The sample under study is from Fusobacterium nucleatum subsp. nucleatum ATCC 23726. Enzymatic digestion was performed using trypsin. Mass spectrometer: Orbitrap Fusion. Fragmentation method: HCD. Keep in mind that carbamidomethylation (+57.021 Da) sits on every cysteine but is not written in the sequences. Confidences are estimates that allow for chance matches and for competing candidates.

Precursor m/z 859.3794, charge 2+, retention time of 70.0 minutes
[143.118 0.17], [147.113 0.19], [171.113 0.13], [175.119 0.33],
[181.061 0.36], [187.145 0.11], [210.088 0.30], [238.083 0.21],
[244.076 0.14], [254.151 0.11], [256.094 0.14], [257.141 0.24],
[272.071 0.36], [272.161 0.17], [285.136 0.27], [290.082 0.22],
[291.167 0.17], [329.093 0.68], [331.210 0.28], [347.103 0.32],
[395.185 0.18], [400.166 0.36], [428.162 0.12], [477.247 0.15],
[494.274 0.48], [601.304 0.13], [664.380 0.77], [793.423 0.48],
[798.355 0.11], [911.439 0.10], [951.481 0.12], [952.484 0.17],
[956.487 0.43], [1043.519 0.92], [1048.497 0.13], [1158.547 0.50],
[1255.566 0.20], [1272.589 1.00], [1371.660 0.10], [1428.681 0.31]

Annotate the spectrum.
y1 175.119; y3 331.210; y4 494.274; y6 664.380; y7 793.423; y8 956.487; y9 1043.519; y10 1158.547; y11 1272.589; y12 1371.660; y13 1428.681; b2 290.082; b3 347.103; y4-NH3 477.247; y11-NH3 1255.566; b2-H2O 272.071; b3-H2O 329.093; b4-H2O 428.162; int(GI-CO) 143.118; int(GI) 171.113

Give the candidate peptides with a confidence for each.
  ECGVNDSYEGIYGVR, probability 0.99

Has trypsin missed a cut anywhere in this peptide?
No missed sites.